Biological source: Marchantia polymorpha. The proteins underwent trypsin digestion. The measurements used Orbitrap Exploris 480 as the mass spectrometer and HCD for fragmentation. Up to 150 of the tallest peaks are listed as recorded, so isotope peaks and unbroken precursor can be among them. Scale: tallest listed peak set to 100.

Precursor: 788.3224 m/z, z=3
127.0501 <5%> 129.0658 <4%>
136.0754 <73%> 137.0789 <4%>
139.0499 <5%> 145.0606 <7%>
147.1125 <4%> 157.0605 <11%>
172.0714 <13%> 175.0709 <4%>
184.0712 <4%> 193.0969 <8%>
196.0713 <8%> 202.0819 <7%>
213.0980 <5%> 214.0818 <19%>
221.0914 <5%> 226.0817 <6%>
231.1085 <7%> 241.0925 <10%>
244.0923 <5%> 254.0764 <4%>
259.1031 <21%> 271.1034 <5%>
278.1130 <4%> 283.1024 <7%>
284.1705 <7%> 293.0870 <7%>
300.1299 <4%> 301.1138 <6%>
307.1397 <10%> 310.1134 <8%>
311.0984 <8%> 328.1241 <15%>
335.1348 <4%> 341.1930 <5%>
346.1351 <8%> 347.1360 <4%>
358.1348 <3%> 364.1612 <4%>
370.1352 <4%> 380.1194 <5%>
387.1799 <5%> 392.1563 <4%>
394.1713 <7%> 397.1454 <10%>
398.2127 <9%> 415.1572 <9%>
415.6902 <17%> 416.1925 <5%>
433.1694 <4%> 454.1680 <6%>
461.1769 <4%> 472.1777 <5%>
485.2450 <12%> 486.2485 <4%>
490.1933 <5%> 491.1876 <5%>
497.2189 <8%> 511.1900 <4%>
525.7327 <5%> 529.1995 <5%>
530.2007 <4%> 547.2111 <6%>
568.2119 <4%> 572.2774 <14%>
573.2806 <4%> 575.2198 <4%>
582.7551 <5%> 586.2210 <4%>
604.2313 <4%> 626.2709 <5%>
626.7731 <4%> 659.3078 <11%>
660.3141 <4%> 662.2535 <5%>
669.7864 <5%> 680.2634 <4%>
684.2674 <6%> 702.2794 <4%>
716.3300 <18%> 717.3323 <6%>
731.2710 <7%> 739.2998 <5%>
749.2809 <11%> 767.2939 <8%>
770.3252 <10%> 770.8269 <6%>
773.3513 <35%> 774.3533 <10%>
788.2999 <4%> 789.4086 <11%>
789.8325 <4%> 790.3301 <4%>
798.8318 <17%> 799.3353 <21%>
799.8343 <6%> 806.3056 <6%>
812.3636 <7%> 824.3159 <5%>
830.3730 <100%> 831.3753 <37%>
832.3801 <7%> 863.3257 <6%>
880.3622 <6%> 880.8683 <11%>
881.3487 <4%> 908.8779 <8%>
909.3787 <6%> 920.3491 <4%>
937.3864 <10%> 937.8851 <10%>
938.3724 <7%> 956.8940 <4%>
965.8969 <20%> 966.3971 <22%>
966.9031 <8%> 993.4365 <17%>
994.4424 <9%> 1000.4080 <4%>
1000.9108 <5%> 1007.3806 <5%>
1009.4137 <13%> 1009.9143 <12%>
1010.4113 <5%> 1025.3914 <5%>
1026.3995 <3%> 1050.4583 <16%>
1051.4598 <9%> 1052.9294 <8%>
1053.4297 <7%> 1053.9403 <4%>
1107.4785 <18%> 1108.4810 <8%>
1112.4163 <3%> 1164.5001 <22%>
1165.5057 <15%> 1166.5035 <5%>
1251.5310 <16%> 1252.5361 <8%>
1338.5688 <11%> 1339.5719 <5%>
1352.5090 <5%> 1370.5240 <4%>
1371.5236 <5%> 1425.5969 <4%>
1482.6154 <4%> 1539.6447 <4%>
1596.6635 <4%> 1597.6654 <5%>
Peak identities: 147.1125: y1, 284.1705: y2, 398.2127: y3, 1482.6154: y13, 1539.6447: y14, 770.3252: y14^2, 172.0714: b2, 824.3159: b8, 881.3487: b9, 806.3056: b8-H2O, 863.3257: b9-H2O, 770.8269: y14^2 13C
Leading candidate: GNGTKDVNGSMGTLDC(mmts)FSPNHK + a calcium ion in place of two protons (+37.947 Da) (site open)
Confidence: 40%
Neutral mass: 2361.945 Da